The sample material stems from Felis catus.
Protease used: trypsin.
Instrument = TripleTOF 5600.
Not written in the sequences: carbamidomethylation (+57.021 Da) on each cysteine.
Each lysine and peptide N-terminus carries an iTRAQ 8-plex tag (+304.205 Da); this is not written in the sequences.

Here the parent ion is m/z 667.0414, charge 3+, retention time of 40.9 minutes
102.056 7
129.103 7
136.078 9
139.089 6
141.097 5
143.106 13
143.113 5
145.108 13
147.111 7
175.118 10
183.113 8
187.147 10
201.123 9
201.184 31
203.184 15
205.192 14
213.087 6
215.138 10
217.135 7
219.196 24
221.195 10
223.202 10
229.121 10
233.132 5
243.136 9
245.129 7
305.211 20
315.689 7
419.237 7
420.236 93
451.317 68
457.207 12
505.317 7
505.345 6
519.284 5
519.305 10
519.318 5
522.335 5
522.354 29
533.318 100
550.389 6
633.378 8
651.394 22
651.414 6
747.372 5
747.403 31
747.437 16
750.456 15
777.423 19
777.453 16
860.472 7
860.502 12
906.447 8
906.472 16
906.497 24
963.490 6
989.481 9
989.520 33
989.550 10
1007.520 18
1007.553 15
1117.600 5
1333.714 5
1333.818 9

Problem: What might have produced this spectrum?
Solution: DLPFETLEVEAK
Estimated confidence: 0.99
Close rivals: n/a

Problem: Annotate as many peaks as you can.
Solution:
533.32 → b2
420.24 → b1
451.32 → y1
989.52 → b6-H2O
522.35 → y2
906.50 → b5
651.39 → y3
305.21 → whole tag
1007.52 → b6
777.45 → b4
750.46 → y4
215.14 → int TL
633.38 → y3-H2O
505.32 → a2
245.13 → int PF

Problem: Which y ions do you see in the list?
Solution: y1, y2, y3 and y4.

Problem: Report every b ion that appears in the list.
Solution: b1, b2, b4, b5 and b6.

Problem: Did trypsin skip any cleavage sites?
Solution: None were missed.

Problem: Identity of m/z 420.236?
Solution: The peak at m/z 420.236 belongs to b1, i.e. the first residue (D), charge 1+.